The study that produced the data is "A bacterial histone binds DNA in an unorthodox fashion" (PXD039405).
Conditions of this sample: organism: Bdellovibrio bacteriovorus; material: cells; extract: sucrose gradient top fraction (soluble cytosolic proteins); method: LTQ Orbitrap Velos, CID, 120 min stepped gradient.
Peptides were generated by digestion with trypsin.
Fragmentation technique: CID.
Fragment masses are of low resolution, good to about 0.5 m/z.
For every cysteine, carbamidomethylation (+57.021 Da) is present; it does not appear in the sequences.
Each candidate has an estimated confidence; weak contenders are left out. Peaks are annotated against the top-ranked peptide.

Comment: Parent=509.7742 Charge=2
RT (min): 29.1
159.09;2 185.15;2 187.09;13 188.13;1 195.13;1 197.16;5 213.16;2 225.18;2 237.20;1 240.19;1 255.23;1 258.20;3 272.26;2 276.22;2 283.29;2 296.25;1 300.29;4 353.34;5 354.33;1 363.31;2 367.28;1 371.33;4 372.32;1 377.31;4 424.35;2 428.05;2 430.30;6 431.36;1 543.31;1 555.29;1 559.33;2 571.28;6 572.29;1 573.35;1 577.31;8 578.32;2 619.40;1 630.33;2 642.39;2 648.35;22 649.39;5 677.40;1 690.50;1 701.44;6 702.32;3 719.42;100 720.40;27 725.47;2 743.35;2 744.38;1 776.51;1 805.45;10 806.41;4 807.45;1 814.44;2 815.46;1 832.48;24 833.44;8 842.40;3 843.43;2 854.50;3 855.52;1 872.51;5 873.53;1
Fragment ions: 719.42 y7; 720.40 y7 M+1; 648.35 y6; 701.44 y7-H2O; 430.30 a5; 353.34 b4-H2O; 872.51 b9; 649.39 y6 M+1; 300.29 b3; 371.33 b4; 377.31 y3; 258.20 y2-H2O; 854.50 b9-H2O; 702.32 y7-H2O M+1; 630.33 y6-H2O; 642.39 b7; 272.26 a3; 873.53 b9 M+1; 354.33 b4-H2O M+1; 372.32 b4 M+1; 855.52 b9-H2O M+1
Call: LADASAITEK - 0.98
Modified residues: none; Molecular formula: C43H75N11O17; Calculated mass: 1017.5342 Da; Mass error: -0.4 ppm; Intensity explained: 61%; Species: Leptospira interrogans; Residues the ladder does not order: L1-D3, S5-I7, T8-E9